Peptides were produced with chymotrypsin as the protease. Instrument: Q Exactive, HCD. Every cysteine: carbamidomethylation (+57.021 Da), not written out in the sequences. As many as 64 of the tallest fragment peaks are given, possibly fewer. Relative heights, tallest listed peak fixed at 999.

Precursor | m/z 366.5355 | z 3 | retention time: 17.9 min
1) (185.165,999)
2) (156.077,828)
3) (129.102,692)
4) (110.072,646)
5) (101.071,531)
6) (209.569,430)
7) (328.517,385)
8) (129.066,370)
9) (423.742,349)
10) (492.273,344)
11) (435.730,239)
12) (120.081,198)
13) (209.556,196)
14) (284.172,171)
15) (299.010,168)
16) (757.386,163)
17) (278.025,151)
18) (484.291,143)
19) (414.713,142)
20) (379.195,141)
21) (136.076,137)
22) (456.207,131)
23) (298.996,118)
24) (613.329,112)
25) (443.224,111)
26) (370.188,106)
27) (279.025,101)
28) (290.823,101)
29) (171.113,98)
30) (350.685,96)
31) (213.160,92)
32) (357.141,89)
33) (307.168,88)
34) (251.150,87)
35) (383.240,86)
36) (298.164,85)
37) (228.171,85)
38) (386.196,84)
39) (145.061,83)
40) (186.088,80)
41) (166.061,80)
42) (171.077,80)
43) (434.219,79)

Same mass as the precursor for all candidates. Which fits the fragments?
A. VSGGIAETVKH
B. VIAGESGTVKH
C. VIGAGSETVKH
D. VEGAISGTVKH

C (VIGAGSETVKH).

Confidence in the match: 99%
Assigned peaks:
101.07 → int GA-CO
110.07 → H immonium
129.07 → int GA
145.06 → int GS
156.08 → y1
171.11 → int IG
185.17 → a2
186.09 → int GAG
213.16 → b2
228.17 → int VK
284.17 → y2
298.16 → y5-H2O²⁺
307.17 → y5²⁺
350.69 → y6²⁺
370.19 → y7-H2O²⁺
379.20 → y7²⁺
383.24 → y3
414.71 → y8²⁺
434.22 → y9-H2O²⁺
443.22 → y9²⁺
484.29 → y4
613.33 → y5
757.39 → y7